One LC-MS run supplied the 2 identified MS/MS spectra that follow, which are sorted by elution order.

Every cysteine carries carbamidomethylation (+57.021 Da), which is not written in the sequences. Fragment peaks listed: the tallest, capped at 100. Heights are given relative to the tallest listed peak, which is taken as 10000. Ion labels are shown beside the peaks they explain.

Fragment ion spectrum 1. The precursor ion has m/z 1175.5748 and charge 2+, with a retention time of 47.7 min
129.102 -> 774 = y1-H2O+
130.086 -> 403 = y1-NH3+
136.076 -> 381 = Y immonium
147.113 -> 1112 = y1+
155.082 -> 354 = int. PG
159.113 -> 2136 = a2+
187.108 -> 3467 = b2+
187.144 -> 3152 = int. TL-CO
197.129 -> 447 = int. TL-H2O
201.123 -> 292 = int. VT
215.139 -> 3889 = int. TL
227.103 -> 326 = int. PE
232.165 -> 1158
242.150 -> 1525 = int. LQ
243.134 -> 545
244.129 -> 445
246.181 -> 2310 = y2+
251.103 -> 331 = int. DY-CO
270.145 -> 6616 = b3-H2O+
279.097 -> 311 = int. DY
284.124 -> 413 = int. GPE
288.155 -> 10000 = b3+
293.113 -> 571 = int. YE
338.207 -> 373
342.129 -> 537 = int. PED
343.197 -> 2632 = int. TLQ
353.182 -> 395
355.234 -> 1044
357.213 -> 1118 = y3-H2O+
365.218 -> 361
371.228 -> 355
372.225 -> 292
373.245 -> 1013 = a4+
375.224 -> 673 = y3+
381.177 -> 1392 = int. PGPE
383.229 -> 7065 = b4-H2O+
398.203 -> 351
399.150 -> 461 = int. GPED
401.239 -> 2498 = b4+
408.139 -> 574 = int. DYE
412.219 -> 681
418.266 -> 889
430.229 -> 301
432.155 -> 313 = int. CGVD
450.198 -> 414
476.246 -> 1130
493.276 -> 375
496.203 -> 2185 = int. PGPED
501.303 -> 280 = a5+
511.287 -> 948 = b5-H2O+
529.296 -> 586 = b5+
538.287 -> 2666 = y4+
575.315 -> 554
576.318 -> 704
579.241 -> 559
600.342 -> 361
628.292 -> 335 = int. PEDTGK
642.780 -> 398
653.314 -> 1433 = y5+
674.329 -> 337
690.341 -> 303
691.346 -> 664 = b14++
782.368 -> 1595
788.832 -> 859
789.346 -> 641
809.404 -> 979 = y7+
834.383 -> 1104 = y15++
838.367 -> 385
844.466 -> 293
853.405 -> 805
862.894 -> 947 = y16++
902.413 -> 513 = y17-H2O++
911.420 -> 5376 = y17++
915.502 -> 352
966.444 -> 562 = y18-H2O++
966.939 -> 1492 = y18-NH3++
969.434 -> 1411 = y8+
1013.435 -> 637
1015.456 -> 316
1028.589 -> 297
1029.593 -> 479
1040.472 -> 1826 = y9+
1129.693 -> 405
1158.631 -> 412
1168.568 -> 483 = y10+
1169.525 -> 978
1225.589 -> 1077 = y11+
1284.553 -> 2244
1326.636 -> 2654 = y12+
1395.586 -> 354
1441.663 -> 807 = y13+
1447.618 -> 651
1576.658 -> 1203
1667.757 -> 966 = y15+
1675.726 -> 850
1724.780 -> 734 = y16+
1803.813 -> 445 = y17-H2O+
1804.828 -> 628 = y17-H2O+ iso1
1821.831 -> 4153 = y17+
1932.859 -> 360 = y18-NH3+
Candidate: SVTLQPGPEDTGKACGVDYEVK
Match probability: 0.99
Chemical formula: C100H160N26O37S
Precursor error: +8.2 ppm
From protein: Beta-arrestin-1 (ARRB1, P49407)
Position in protein: 126-147

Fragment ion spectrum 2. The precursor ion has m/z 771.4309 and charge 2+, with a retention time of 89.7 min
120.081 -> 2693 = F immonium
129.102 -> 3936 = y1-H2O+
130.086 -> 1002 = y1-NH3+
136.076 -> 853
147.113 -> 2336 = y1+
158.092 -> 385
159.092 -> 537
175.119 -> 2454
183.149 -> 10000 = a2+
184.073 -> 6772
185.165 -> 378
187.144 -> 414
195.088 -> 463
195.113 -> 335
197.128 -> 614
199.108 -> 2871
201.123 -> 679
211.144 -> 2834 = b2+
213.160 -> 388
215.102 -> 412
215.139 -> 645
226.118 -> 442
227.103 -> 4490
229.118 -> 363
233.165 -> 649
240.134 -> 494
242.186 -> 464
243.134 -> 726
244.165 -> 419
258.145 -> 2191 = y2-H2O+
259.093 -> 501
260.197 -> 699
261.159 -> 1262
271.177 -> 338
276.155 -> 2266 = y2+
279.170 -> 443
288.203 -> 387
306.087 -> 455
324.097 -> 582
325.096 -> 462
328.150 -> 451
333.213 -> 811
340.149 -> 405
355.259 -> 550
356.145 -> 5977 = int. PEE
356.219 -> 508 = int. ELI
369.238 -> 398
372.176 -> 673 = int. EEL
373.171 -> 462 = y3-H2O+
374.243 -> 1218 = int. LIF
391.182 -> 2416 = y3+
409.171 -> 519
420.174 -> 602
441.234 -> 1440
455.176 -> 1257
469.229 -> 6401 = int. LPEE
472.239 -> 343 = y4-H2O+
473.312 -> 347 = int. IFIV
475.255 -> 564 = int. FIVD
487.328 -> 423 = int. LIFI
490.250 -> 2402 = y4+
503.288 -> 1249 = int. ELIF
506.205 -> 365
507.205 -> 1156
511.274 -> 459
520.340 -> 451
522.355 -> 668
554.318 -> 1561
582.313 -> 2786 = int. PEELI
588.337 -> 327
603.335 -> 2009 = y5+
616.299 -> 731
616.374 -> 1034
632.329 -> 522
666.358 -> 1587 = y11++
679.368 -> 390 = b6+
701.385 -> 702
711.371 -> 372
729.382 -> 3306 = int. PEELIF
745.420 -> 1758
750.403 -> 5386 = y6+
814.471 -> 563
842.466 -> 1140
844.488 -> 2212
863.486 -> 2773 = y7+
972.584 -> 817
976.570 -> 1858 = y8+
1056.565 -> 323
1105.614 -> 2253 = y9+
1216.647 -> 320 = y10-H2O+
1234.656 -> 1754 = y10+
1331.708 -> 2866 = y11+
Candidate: PLPEELIFIVDEK
Match probability: 0.98
Chemical formula: C73H116N14O22
Precursor error: +5.4 ppm
From protein: Peroxisomal carnitine O-octanoyltransferase (CROT, Q9UKG9)
Position in protein: 363-375

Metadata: Organism: Homo sapiens. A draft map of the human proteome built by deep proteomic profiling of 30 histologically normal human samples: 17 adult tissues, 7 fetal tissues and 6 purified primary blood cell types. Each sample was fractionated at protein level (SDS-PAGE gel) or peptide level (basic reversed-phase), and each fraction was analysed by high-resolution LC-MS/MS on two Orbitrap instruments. Experimental condition: clinical group: histologically normal; time: fetal; material: liver; extract: basic reversed-phase peptide fractionation; method: basic reversed-phase fractionation, LTQ Orbitrap Elite; fraction: 34. Spectra were acquired by HCD fragmentation.